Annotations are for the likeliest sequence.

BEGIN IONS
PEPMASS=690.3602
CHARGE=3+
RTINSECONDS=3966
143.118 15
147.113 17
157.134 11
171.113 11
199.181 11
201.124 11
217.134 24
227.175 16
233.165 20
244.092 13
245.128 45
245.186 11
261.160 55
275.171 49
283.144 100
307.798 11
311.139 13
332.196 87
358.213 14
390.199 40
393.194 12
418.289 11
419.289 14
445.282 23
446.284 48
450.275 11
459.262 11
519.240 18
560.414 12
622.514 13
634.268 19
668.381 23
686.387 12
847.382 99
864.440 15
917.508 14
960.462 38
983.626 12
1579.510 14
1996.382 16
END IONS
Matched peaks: 147.113 = y1, 275.171 = y3, 390.199 = y4, 519.240 = y5, 634.268 = y6, 847.382 = y9, 960.462 = y10, 311.139 = b2, 201.124 = y2-NH3, 283.144 = a2, 143.118 = LG-CO internal, 171.113 = LG internal, 199.181 = LL-CO internal, 217.134 = PF-CO internal, 227.175 = LL internal, 233.165 = FI-CO internal, 244.092 = N[Deamidated]GA internal, 245.128 = PF internal, 261.160 = FI internal, 358.213 = PFI internal, 686.387 = PFIVQT internal
Leading candidate: FYPFIVQTLLGGVDEN[Deamidated]GAK
Confidence in the match: 0.90
Close rivals: none close
Modified residues: deamidation on N16
Elemental formula: C97H145N21O29
Monoisotopic mass: 2068.0517 Da
Share of listed intensity explained: 63%
Bonds covered: 8 of 18
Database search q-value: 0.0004
Protein match: Proteasome subunit beta (psmB, O27270)
Position in protein: 101-119
Species: Methanothermobacter thermautotrophicus
Observed mass: 2068.059 Da

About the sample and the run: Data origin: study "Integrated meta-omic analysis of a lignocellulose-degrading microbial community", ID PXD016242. Sample details: organism: SEM1b microbial consortium (Ruminiclostridium thermocellum, Coprothermobacter proteolyticus, Methanothermobacter thermautotrophicus and others); material: cells from culture; medium: spruce cellulose medium; time: 13 h. The digesting enzyme was trypsin. Instrument: Q Exactive; fragmentation: HCD.